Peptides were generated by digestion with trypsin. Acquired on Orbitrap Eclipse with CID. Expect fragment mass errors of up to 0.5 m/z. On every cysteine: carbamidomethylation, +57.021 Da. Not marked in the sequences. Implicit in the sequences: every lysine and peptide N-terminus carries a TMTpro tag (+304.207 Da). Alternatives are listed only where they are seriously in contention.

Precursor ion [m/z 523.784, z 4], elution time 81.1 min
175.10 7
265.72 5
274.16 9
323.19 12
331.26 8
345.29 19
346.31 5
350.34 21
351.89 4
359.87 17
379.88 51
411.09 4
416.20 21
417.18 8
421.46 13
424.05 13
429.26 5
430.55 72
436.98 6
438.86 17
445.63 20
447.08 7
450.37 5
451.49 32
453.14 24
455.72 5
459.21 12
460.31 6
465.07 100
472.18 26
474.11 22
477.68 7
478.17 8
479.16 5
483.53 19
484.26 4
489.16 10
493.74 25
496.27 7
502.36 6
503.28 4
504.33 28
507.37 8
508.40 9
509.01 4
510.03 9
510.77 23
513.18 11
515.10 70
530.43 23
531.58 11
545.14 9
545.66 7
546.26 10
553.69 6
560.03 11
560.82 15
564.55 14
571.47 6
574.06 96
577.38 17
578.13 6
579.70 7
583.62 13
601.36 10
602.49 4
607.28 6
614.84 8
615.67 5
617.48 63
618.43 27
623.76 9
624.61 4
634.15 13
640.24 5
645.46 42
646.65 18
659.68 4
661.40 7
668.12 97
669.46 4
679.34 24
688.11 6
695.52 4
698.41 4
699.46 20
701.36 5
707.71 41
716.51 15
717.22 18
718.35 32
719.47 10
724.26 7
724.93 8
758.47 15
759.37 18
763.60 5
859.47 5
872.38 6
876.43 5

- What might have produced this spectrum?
  AIGVLTSGGDAQGMNAAVR (0.99)

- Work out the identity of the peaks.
  - 175.10: y1
- 274.16: y2
- 345.29: y3
- 359.87: y7²⁺
- 379.88: b5²⁺
- 416.20: y4
- 430.55: b6²⁺
- 459.21: y9²⁺
- 530.43: y5
- 574.06: y12²⁺
- 617.48: y13²⁺
- 645.46: b4
- 646.65: b4 M+1
- 661.40: y6
- 668.12: y14²⁺
- 701.36: y7-NH3
- 707.71: b13-H2O²⁺
- 716.51: b13²⁺
- 718.35: y7
- 719.47: y7 M+1
- 758.47: b5